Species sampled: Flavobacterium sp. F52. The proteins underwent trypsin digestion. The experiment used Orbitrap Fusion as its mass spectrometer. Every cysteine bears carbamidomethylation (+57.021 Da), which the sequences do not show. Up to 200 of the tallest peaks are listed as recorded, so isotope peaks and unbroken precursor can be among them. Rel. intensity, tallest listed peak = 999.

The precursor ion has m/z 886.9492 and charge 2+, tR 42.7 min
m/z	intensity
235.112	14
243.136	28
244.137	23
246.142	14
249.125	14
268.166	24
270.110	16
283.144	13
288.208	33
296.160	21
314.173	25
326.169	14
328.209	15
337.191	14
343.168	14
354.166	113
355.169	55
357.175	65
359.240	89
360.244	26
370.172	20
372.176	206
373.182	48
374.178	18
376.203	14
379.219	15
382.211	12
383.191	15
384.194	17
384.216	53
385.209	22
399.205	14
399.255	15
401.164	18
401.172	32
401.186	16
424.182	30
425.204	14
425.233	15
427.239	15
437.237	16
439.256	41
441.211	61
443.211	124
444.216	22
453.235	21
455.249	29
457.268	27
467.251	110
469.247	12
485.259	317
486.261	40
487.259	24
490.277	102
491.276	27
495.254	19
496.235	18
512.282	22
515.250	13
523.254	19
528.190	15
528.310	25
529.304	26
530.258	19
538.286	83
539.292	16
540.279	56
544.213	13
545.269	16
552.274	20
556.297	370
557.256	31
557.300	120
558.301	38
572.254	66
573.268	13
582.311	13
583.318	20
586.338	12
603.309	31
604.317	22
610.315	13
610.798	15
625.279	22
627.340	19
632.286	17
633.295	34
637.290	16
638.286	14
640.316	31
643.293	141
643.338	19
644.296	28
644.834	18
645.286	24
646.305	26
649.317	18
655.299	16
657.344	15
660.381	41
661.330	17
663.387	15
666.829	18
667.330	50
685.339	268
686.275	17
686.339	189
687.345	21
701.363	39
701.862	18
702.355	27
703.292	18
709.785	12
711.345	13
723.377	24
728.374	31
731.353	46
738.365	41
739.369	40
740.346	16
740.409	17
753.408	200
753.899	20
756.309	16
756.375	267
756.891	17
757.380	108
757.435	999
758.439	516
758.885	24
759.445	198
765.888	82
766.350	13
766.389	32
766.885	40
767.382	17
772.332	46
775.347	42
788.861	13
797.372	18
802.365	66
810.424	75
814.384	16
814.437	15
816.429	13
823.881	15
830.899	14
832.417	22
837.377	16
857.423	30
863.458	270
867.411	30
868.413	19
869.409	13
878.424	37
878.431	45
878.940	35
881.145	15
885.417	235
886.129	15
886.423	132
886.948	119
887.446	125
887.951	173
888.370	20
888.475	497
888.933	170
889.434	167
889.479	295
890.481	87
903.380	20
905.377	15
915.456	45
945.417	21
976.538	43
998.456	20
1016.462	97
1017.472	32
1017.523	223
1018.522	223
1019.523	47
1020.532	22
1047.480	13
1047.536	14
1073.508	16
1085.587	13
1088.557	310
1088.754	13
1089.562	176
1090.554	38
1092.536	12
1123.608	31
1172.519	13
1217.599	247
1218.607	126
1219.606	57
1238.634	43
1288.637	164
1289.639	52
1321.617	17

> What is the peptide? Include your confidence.
EIELAEAEMPGLMALR
Reliability: very high
Other candidates: n/a

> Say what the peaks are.
243.14 b2
268.17 internal-PGL
296.16 internal-ELA-18
314.17 internal-ELA
354.17 b3-18
355.17 b3-18 13C
359.24 y3
360.24 y3 13C
372.18 b3
373.18 b3 13C
385.21 internal-LAEA
399.21 internal-MPGL
401.16 internal-AEAE
443.21 internal-ELAE
444.22 internal-ELAE 13C
457.27 a4
467.25 b4-18
485.26 b4
486.26 b4 13C
487.26 b4 13C2
490.28 y4
491.28 y4 13C
538.29 b5-18
539.29 b5-18 13C
556.30 b5
557.30 b5 13C
558.30 b5 13C2
586.34 y5-17
657.34 a6
660.38 y6
667.33 b6-18
685.34 b6
686.34 b6 13C
687.35 b6 13C2
701.36 y13^2+
701.86 y13^2+ 13C
738.37 b7-18
740.41 y7-17
756.38 b7
756.89 y14-18^2+
757.38 b7 13C
757.44 y7
758.44 y7 13C
759.45 y7 13C2
765.89 y14^2+
766.39 y14^2+ 13C
766.89 y14^2+ 13C2
767.38 y14^2+ 13C3
867.41 b8-18
868.41 b8-18 13C
869.41 b8-18 13C2
878.43 p-17^2+
878.94 p-17^2+ 13C
886.95 p^2+
887.45 p^2+ 13C
887.95 p^2+ 13C2
998.46 b9-18
1016.46 b9
1017.47 b9 13C
1017.52 y9
1018.52 y9 13C
1019.52 y9 13C2
1020.53 y9 13C3
1088.56 y10
1089.56 y10 13C
1217.60 y11
1218.61 y11 13C
1219.61 y11 13C2
1288.64 y12
1289.64 y12 13C

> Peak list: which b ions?
b2, b3, b4, b5, b6, b7 and b9.

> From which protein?
Adenosylhomocysteinase (ahcY, A0ABY0L747, Flavobacterium anhuiense), residues 25 to 40.